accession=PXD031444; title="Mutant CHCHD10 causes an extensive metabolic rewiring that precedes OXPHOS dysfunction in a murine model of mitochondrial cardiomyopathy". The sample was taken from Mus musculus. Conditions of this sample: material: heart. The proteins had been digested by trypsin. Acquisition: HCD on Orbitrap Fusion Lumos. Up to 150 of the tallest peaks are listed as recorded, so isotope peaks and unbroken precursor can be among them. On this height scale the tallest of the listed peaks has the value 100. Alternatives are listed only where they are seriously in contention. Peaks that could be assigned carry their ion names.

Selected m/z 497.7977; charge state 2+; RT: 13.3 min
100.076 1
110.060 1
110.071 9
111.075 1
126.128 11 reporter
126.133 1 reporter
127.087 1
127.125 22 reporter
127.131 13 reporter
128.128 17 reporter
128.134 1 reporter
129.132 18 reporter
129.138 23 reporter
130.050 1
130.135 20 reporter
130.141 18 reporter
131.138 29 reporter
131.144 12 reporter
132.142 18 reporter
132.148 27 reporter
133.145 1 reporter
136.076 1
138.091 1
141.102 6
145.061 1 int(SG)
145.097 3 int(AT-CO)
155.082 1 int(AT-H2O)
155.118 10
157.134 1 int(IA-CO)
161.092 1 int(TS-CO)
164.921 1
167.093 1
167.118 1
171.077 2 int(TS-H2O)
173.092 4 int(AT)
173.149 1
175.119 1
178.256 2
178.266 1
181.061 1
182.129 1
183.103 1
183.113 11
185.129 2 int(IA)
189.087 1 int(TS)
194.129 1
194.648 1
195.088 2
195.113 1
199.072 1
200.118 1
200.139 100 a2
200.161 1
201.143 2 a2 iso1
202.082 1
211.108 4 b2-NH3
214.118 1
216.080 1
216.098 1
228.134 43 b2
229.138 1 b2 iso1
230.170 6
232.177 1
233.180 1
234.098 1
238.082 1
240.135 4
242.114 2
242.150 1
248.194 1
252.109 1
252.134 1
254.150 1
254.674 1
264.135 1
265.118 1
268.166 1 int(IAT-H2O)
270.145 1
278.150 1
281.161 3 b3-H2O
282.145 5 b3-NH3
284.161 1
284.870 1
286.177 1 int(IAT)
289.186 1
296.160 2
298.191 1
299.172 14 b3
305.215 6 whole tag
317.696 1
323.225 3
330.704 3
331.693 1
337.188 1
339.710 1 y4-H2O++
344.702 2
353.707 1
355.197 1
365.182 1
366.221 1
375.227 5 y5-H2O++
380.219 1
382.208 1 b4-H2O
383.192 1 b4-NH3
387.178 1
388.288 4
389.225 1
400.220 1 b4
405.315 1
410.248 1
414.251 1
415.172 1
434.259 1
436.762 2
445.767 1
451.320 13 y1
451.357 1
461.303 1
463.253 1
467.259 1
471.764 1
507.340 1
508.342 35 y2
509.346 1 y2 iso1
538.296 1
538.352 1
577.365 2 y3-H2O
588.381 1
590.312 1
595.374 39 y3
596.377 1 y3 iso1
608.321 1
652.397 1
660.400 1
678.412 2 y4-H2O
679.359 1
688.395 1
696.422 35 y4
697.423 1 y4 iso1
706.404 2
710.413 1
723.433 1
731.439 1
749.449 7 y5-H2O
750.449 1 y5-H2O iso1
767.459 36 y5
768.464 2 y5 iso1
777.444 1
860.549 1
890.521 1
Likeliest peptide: NIATSGK[TMTpro] (very strong, 99%)
Elemental formula: C36[13C]7H76N10[15N]2O14 | Mass error: +2.9 ppm | Explained intensity: 83% | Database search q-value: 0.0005 | Measured neutral mass: 993.581 Da